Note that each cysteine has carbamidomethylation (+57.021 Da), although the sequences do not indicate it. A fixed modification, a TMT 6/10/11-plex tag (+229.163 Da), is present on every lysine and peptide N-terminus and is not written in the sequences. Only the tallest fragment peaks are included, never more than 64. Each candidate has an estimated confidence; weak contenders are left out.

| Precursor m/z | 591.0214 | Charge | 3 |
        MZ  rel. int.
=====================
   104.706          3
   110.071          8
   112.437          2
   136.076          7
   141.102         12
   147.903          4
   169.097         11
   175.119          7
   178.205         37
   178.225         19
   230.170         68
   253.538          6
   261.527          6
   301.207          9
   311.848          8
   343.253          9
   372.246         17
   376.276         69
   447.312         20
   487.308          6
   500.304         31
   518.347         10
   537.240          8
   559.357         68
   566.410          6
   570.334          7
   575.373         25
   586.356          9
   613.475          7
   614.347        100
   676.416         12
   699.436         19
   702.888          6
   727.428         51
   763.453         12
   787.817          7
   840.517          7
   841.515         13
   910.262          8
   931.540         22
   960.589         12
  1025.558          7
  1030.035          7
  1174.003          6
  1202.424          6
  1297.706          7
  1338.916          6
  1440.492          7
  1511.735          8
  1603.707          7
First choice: AAQNIIPASTGAAK (99%)
Chemical formula: C72[13C]8H137N19[15N]2O23 | Monoisotopic mass: 1770.0405 Da | Precursor error: +1.0 ppm | Share of listed intensity explained: 61% | Bond coverage: 12 of 13 | Cleavage: one end was not made by the enzyme
Annotation: 376.276 y1 +K; 447.312 y2 +A; 518.347 y3 +A; 575.373 y4 +G; 676.416 y5 +T; 763.453 y6 +S; 931.540 y8 +PA; 301.207 b1 +A; 372.246 b2 +A; 500.304 b3 +Q; 614.347 b4 +N; 727.428 b5 +I; 840.517 b6 +I; 586.356 a4; 699.436 a5; 141.102 int. PA-CO; 169.097 int. PA; 230.170 tag ion

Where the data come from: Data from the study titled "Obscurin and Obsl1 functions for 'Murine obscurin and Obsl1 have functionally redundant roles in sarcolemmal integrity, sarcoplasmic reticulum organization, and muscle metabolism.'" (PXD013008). Sampled organism(s): Mus musculus. Experimental condition: run type: fraction series; material: tibialis anterior muscle. Digestion of the proteins employed trypsin. Acquired on LTQ Orbitrap Elite with HCD.